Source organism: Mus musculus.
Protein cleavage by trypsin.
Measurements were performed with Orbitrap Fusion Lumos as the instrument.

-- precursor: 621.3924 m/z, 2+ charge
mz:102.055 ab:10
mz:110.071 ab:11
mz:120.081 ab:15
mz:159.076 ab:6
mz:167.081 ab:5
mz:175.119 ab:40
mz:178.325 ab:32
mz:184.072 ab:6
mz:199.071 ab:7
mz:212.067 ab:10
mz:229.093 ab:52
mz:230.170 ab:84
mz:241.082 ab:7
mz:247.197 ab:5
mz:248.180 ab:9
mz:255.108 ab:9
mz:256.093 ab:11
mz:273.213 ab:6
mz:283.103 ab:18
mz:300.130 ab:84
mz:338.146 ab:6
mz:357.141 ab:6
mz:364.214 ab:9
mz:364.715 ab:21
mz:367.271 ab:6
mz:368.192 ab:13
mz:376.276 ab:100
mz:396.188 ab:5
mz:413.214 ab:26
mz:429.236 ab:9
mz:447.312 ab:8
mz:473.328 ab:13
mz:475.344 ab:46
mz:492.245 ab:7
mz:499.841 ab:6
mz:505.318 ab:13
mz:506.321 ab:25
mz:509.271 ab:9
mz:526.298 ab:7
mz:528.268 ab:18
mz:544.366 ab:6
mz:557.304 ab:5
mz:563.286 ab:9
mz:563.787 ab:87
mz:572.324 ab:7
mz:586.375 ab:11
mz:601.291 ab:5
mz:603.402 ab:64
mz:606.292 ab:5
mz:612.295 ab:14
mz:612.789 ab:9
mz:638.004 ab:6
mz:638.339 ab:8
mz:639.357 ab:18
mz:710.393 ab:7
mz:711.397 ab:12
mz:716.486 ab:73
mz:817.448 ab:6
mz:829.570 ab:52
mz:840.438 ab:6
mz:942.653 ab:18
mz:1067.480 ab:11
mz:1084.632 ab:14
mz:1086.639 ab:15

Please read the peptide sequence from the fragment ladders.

Neutral precursor mass: 1240.770 Da, from m/z 621.3924 at charge 2+.

From the C-terminus, the y series, with water plus one proton (19.018) as its origin:
y1 376.276: +357.258 = K(+229.16)
y2 475.344: +99.068 = V
y3 603.402: +128.058 = Q
y4 716.486: +113.084 = L/I
y5 829.570: +113.084 = L/I
y6 942.653: +113.083 = L/I
Spacing between the final y ion and MH+: 299.12 = residues not identified by this step

b ladder, read from the N-terminal end, beginning with a proton (1.007):
b2 229.093: +228.086 = perhaps M + P, or N + N (order unknown)
b3 300.130: +71.037 = A
b4 413.214: +113.084 = L/I
b5 526.298: +113.084 = L/I

From these steps alone: {228.086}ALLLQVK[+229.1629]. I and L are not distinguished.

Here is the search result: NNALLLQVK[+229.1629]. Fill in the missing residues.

228.086: NN, 228.086 by calculation
Its calculated mass is 1240.771 Da, and the precursor gives 1240.770.

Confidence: secure
What each peak is:
376.276 y1
230.170 tag ion
300.130 b3
716.486 y4
603.402 y3
829.570 y5
229.093 b2
475.344 y2
413.214 b4
942.653 y6
283.103 b3-NH3
586.375 y3-NH3
212.067 b2-NH3
509.271 b5-NH3
526.298 b5
396.188 b4-NH3